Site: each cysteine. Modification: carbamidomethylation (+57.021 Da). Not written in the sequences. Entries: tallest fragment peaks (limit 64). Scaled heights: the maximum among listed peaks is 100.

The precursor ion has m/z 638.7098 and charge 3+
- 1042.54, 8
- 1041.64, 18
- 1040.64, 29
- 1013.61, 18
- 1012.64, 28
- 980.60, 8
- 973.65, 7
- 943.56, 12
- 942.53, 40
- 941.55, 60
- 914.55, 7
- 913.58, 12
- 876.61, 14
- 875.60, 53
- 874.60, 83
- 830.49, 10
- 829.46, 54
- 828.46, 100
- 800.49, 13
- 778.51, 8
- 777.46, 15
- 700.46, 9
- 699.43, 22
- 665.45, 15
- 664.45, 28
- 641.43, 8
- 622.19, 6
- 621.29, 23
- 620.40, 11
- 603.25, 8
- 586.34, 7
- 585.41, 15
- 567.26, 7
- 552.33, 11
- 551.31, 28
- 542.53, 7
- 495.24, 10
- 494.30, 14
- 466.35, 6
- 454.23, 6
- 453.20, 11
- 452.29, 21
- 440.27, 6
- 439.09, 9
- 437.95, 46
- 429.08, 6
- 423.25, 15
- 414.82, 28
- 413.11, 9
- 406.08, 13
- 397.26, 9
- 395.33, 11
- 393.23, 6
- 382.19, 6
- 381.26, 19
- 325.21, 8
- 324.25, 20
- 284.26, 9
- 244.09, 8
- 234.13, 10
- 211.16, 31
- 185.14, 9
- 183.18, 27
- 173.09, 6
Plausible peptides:
1. ERVTVNELVPLIVAFSK | secure
Modifications: none
Molecular formula: C88H148N22O25
Theoretical neutral mass: 1913.0986 Da
Mass error: +4.7 ppm
Matched intensity: 62%
Bond coverage: 11 of 16
Source protein: RNA-editing substrate-binding complex 6 protein domain-containing protein (Tb05.26K5.120, Q57ZX7)
Position in protein: 254-270
Protein's organism: Trypanosoma brucei
Precursor neutral mass: 1913.108 Da
Order not shown by the fragments: E1-V5, S16-K17
Annotated peaks:
- 1042.54, 8 = n/a
- 1041.64, 18 = b9 isotope
- 1040.64, 29 = b9
- 1013.61, 18 = n/a
- 1012.64, 28 = n/a
- 980.60, 8 = n/a
- 973.65, 7 = y9
- 943.56, 12 = n/a
- 942.53, 40 = b8 isotope
- 941.55, 60 = b8
- 914.55, 7 = n/a
- 913.58, 12 = n/a
- 876.61, 14 = n/a
- 875.60, 53 = y8 isotope
- 874.60, 83 = y8
- 830.49, 10 = n/a
- 829.46, 54 = b7 isotope
- 828.46, 100 = b7
- 800.49, 13 = a7
- 778.51, 8 = y7 isotope
- 777.46, 15 = y7
- 700.46, 9 = b6 isotope
- 699.43, 22 = b6
- 665.45, 15 = n/a
- 664.45, 28 = y6
- 641.43, 8 = n/a
- 622.19, 6 = n/a
- 621.29, 23 = n/a
- 620.40, 11 = n/a
- 603.25, 8 = n/a
- 586.34, 7 = b5 isotope
- 585.41, 15 = b5
- 567.26, 7 = b5-H2O
- 552.33, 11 = y5 isotope
- 551.31, 28 = y5
- 542.53, 7 = n/a
- 495.24, 10 = n/a
- 494.30, 14 = n/a
- 466.35, 6 = n/a
- 454.23, 6 = n/a
- 453.20, 11 = n/a
- 452.29, 21 = y4
- 440.27, 6 = n/a
- 439.09, 9 = n/a
- 437.95, 46 = y8^2
- 429.08, 6 = n/a
- 423.25, 15 = n/a
- 414.82, 28 = b7^2
- 413.11, 9 = n/a
- 406.08, 13 = n/a
- 397.26, 9 = n/a
- 395.33, 11 = n/a
- 393.23, 6 = n/a
- 382.19, 6 = y3 isotope
- 381.26, 19 = y3
- 325.21, 8 = n/a
- 324.25, 20 = n/a
- 284.26, 9 = n/a
- 244.09, 8 = n/a
- 234.13, 10 = y2
- 211.16, 31 = n/a
- 185.14, 9 = n/a
- 183.18, 27 = n/a
- 173.09, 6 = n/a

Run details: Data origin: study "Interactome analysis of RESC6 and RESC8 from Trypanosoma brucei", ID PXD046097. Sample source (organism): Trypanosoma brucei. Sample details: strain: procyclic form 29-13; material: mitochondrial extract; extract: streptavidin pulldown of biotinylated proteins; genotype: RESC6-TurboID, RESC14 RNAi. Peptides were generated by digestion with trypsin. Peptides were fragmented with HCD and the spectra were recorded on Orbitrap Fusion Lumos. Fragment tolerance: 0.5 m/z.